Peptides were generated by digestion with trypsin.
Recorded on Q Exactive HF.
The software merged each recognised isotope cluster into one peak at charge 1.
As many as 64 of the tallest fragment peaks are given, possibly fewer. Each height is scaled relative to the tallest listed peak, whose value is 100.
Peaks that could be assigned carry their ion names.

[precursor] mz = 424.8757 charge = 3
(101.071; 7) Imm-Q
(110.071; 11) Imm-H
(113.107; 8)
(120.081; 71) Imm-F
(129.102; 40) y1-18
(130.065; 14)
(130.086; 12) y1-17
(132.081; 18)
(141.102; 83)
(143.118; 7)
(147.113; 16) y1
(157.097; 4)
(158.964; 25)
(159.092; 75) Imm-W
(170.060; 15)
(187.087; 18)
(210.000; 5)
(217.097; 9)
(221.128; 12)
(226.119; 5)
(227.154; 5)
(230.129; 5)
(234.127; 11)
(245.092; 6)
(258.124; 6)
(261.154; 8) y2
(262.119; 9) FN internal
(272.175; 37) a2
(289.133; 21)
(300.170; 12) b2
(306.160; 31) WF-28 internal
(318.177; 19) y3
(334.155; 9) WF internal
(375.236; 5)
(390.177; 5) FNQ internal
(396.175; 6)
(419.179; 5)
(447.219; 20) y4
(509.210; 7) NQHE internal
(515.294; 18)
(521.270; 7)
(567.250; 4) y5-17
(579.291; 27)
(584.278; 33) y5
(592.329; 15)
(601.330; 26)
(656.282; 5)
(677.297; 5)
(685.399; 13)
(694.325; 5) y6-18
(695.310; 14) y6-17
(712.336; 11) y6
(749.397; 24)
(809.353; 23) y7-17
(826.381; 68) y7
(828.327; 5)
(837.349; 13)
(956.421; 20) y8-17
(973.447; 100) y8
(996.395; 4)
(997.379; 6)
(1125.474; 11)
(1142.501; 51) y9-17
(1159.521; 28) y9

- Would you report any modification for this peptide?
  Negative.

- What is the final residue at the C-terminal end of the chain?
  Lysine (K).

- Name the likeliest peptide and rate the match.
  IWFNQHEGNK
Confidence in the match: secure

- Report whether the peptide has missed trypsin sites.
  The peptide contains none.

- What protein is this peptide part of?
  Putative streptogramin lyase (NVIE_003330, A0A060HCR5), residues 362 to 371.

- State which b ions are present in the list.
  b2.